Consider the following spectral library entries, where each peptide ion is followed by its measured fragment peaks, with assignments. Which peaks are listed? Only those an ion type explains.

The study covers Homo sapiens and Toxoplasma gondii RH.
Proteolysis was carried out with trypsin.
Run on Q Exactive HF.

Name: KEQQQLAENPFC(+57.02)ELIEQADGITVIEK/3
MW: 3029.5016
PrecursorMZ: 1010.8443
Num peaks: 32
120.081 3 imm. F
276.156 3 y2
290.081 3 internal C(+57.02)E
389.240 9 y3
403.164 4 internal C(+57.02)EL
405.159 2 internal PFC(+57.02)
488.308 5 y4
516.247 3 internal C(+57.02)ELI
534.201 10 internal PFC(+57.02)E
583.791 5 b10^2+
589.359 16 y5
625.296 4 b5-NH3
642.319 5 b5
647.286 12 internal PFC(+57.02)EL
738.382 4 b6-NH3
755.402 20 b6
759.466 25 y7
801.870 9 b13^2+
809.404 6 b7-NH3
826.443 23 b7
874.490 26 y8
945.527 38 y9
955.482 33 b8
1029.509 5 y18-H2O^2+
1052.503 23 b9-NH3
1056.552 16 y10-NH3
1069.529 100 b9
1073.576 24 y10
1184.596 19 y11-H2O
1202.633 79 y11
1313.632 22 b11
1315.702 45 y12
Probability correct: 0.99

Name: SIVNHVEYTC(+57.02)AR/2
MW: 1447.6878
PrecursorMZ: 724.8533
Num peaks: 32
110.072 1 imm. H
173.129 5 a2
175.120 3 y1
201.124 5 b2
252.110 2 internal NH
300.192 2 b3
351.178 5 internal VNH
389.157 1 y3-NH3
480.222 1 internal NHVE
490.204 1 y4-NH3
507.234 5 y4
518.239 14 y8^2+
523.302 8 a5
533.281 2 b5-H2O
551.296 8 b5
575.261 7 y9^2+
616.282 7 y10-NH3^2+
622.366 2 a6
624.795 4 y10^2+
650.363 2 b6
670.299 24 y5
716.342 15 precursor-NH3^2+
779.412 3 b7
781.326 8 y6-H2O
799.341 94 y6
880.395 4 y7-H2O
898.410 100 y7
1035.470 54 y8
1132.491 13 y9-NH3
1149.513 62 y9
1231.555 11 y10-NH3
1248.580 27 y10
Probability correct: 0.99